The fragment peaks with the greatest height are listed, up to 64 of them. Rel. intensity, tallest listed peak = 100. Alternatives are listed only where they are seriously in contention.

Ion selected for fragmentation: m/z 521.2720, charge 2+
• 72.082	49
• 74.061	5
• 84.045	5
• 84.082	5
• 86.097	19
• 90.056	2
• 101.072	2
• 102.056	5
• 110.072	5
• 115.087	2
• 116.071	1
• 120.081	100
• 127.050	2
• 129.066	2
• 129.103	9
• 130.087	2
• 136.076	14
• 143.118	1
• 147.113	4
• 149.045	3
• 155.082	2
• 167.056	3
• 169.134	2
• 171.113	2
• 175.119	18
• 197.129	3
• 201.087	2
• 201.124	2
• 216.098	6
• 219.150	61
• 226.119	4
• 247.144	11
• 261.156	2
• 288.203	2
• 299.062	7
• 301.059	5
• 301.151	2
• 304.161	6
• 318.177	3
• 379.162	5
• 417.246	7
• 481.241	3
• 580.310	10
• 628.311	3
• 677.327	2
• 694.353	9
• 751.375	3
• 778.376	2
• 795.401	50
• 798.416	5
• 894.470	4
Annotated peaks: {"175.12": "y1", "304.16": "y2", "417.25": "y3", "580.31": "y4", "694.35": "y5", "795.40": "y6", "894.47": "y7", "247.14": "b2", "677.33": "y5-NH3", "778.38": "y6-NH3", "219.15": "a2", "201.12": "int(VT)", "216.10": "int(TN)", "379.16": "int(TNY)", "72.08": "imm. V", "74.06": "imm. T", "84.05": "imm. E-H2O", "86.10": "imm. L/I", "102.06": "imm. E", "120.08": "imm. F", "136.08": "imm. Y"}
Suggested sequence: FVTNYIER
Confidence in the match: 0.99
PTMs: none
Calculated mass: 1040.5291 Da
Error: +0.3 ppm
Intensity explained: 81%
Cleavages seen: 7 of 7
Neutral mass: 1040.529 Da
Order taken from the database: none

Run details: Digestion: trypsin. Measurements were performed with Q Exactive as the instrument.